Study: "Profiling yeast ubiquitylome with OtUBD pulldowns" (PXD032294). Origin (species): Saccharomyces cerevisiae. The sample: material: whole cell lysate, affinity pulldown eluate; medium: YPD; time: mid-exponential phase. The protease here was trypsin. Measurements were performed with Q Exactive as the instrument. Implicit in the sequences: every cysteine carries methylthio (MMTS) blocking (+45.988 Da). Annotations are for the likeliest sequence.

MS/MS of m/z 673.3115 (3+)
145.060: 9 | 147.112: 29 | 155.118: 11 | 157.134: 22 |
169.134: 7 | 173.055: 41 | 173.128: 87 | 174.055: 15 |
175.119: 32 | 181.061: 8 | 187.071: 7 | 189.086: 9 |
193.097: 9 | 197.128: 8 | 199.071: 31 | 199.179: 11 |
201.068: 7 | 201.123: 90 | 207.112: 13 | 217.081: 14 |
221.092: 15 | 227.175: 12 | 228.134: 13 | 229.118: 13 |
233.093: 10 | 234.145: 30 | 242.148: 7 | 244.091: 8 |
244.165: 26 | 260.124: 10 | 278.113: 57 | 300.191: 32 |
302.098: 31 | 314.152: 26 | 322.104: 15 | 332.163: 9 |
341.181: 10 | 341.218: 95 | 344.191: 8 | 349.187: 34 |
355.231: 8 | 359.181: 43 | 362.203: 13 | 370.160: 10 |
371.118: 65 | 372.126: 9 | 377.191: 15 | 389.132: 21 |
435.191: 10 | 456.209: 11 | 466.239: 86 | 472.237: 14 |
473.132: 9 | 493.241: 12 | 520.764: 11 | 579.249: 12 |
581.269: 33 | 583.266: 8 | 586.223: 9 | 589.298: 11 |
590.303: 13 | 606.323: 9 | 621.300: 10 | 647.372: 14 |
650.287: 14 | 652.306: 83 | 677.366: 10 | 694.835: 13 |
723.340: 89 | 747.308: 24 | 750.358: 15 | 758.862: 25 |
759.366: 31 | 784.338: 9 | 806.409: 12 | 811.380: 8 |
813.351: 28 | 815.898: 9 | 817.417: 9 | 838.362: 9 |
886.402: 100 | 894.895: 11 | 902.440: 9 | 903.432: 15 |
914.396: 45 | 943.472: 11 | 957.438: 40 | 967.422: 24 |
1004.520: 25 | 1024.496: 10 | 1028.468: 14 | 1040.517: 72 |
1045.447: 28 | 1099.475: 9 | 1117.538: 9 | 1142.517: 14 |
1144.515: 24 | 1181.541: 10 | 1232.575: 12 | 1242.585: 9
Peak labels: 147.112 (y1 +K) | 234.145 (y2 +S) | 362.203 (y3 +Q) | 493.241 (y4 +M) | 606.323 (y5 +L) | 677.366 (y6 +A) | 806.409 (y7 +E) | 943.472 (y8 +H) | 472.237 (y8(2+)) | 1040.517 (y9 +P) | 520.764 (y9(2+)) | 621.300 (y11(2+) +SN) | 694.835 (y12(2+) +F) | 758.862 (y14(2+) +GA) | 173.055 (b2 +DG) | 302.098 (b3 +E) | 389.132 (b4 +S) | 344.191 (y3-H2O) | 589.298 (y5-NH3) | 750.358 (y14-NH3(2+)) | 371.118 (b4-H2O) | 145.060 (a2) | 242.148 (internal IGA) | 759.366 (y14(2+)+i)
ID: DGESIGAFSNPHEALMQSK
Assignment confidence: secure
Modified residues: none
Molecular formula: C85H132N24O31S
Mass error: -4.2 ppm
Bonds covered: 15 of 18
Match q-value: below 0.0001
Source protein: Probable GTPase-activating protein GYL1 (GYL1, Q04322)
Protein positions: 70-88
Organism: Saccharomyces cerevisiae
Measured neutral mass: 2016.913 Da
Order not shown by the fragments: D1-G2, G6-A7, S9-N10